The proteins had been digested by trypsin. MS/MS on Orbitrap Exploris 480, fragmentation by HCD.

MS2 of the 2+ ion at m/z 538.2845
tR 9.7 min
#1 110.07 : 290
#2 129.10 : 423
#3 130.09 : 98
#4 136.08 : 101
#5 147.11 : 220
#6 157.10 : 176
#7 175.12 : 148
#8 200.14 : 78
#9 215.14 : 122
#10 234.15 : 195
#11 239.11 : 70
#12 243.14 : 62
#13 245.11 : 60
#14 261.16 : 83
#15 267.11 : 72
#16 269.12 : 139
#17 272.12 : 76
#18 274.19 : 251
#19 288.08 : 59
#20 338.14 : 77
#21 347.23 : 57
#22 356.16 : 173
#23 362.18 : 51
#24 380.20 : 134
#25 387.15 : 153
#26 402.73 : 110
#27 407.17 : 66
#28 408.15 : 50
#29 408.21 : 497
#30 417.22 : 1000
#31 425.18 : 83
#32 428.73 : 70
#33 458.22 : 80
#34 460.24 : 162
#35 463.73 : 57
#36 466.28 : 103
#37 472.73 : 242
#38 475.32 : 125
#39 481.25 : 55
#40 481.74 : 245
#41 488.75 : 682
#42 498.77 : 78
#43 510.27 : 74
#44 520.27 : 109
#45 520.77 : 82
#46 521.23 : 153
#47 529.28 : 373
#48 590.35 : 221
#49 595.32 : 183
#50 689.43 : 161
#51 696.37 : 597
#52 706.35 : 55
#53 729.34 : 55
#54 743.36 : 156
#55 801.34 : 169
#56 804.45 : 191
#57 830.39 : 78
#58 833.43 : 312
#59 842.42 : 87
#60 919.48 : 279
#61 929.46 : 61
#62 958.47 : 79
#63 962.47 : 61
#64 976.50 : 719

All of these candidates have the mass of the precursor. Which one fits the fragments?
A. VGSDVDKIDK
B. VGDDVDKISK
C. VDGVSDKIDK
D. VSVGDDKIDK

B
Matched b and y ions stand at 8 for A, 18 for B, 8 for C and 5 for D.

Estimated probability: 0.99
Explained peaks: 129.10 = a2, 130.09 = y1-17, 147.11 = y1, 157.10 = b2, 234.15 = y2, 272.12 = b3, 288.08 = GDD internal, 347.23 = y3, 387.15 = b4, 402.73 = y7^2, 460.24 = y8^2, 475.32 = y4, 488.75 = y9^2, 529.28 = p-18^2, 590.35 = y5, 689.43 = y6, 729.34 = b7, 804.45 = y7, 842.42 = b8, 919.48 = y8, 929.46 = b9, 976.50 = y9